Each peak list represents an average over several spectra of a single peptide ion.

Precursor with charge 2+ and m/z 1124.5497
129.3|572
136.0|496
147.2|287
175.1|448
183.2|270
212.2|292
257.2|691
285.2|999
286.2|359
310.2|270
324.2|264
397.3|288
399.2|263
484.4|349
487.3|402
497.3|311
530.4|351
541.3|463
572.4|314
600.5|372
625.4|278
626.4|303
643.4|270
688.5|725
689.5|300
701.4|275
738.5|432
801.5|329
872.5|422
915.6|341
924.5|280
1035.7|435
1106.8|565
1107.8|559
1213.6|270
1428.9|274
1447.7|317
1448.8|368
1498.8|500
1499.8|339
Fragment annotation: 129.3 is y1-H2O, 136.0 is imm Y, 147.2 is y1, 257.2 is a2, 285.2 is b2, 310.2 is y2, 397.3 is y3, 484.4 is y4, 487.3 is b4, 541.3 is y5, 600.5 is b5, 688.5 is y6, 689.5 is y6 isotope, 701.4 is b6, 801.5 is y7, 872.5 is y8, 915.6 is b8, 1035.7 is y9, 1106.8 is y10, 1213.6 is b11, 1447.7 is b13, 1448.8 is y13
Suggested sequence: HFSDLTVDNIAYAIFGSSYK (confident)
Order not shown by the fragments: H1-F2, S3-D4, N9-I10

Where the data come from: The sample was taken from Zea mays. Dissociation method: HCD. Fragment m/z values are accurate only to about 0.5.